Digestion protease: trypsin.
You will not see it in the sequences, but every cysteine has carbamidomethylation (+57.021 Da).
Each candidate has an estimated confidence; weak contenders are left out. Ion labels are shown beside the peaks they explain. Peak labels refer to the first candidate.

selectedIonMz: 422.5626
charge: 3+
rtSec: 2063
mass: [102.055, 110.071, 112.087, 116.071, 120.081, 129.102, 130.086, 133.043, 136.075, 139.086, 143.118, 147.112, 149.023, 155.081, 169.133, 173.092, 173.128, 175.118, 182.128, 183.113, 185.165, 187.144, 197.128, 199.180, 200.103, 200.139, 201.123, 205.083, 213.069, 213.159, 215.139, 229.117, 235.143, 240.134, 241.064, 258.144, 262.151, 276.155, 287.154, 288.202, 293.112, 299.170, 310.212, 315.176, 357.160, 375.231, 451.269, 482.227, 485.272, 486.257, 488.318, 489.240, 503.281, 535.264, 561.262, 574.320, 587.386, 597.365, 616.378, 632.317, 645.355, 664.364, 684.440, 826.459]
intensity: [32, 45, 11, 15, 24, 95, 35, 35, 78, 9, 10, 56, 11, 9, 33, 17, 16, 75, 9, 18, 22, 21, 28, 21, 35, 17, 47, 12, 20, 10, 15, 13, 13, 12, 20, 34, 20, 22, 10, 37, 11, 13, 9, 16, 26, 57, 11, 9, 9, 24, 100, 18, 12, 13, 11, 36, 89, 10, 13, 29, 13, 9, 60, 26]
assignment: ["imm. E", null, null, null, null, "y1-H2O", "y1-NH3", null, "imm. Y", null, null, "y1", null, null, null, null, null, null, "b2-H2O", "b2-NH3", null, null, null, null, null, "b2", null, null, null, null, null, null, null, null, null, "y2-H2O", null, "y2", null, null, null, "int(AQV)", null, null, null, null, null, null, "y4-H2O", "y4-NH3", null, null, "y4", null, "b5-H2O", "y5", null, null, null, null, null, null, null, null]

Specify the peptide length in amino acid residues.
A total of 11 residues.

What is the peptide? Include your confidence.
AKYESLAQVEK (confidence 99%)